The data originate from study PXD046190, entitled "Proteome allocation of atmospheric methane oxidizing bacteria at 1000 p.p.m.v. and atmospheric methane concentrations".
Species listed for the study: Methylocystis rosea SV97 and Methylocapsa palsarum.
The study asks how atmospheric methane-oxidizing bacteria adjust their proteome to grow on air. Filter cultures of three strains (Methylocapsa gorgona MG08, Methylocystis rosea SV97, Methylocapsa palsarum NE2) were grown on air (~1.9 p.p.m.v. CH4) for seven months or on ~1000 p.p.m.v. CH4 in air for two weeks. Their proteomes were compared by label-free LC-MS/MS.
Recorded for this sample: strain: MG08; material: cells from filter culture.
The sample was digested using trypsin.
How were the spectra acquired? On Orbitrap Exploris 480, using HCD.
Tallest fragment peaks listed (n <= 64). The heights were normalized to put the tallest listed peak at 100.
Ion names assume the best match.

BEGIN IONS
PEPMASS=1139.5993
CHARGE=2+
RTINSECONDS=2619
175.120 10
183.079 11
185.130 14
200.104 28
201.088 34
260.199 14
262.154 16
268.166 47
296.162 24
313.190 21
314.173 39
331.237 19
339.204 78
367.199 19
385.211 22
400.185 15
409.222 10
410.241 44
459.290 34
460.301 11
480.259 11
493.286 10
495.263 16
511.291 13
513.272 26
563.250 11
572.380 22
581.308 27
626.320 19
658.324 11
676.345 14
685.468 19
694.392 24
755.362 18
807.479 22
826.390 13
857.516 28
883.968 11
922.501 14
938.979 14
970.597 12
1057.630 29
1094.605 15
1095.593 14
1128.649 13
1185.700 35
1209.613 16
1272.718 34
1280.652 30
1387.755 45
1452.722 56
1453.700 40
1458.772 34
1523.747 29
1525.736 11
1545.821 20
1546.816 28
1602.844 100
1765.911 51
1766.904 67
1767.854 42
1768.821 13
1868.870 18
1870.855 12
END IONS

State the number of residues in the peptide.
Number of residues: 24.

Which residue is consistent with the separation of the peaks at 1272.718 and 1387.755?
A residue mass of 115.027, that of aspartate (D), matches the observed gap of 115.037.

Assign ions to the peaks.
260.199 = y2 | 331.237 = y3 | 459.290 = y5 | 572.380 = y6 | 685.468 = y7 | 857.516 = y9 | 970.597 = y10 | 1057.630 = y11 | 1185.700 = y13 | 1272.718 = y14 | 1387.755 = y15 | 1458.772 = y16 | 1545.821 = y17 | 1602.844 = y18 | 1765.911 = y19 | 201.088 = b2 | 314.173 = b3 | 385.211 = b4 | 513.272 = b5 | 938.979 = y20-NH3^2 | 183.079 = b2-H2O | 296.162 = b3-H2O | 367.199 = b4-H2O | 495.263 = b5-H2O | 658.324 = b6-H2O | 185.130 = internal AI | 200.104 = internal AQ | 313.190 = internal IAQ | 1546.816 = y17+i | 1766.904 = y19+i

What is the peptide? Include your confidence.
#1 EAIAQYGSADSGASLGDILGAALK, 0.90